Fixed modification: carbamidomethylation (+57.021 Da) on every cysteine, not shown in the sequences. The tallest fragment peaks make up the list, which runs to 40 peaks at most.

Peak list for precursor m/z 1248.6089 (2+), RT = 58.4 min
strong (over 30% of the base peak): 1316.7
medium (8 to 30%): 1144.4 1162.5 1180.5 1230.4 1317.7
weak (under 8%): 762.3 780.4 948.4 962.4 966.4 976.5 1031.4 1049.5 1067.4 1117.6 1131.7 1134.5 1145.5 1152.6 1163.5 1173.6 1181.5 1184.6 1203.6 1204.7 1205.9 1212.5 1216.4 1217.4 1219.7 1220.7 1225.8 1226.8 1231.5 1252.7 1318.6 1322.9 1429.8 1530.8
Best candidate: SLDSDDFWTIPPLTQPFM(ox)LEK 90%
Modified residues: oxidation on M18
Molecular formula: C115H170N24O36S
Monoisotopic mass: 2495.1930 Da
Matched intensity: 70%
Backbone bonds with an ion: 5 of 20
Observed mass: 2495.203 Da
Residues the ladder does not order: S1-W8, P12-Q15, P16-K21
Marked peaks:
- 780.4: y_6
- 948.4: b_8-H2O
- 966.4: b_8
- 1049.5: b_9-H2O
- 1067.4: b_9
- 1152.6: a_10
- 1162.5: b_10-H2O
- 1163.5: b_10-H2O iso1
- 1180.5: b_10
- 1181.5: b_10 iso1
- 1219.7: y_10
- 1220.7: y_10 iso1
- 1316.7: y_11
- 1317.7: y_11 iso1
- 1429.8: y_12
- 1530.8: y_13

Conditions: Experimental condition: run type: standard; material: synthetic tryptic peptide pool. The measurements used Orbitrap Fusion ETD as the mass spectrometer and CID for fragmentation. Fragments were measured at unit resolution, so match them within 0.5 m/z. Source: synthetic peptides.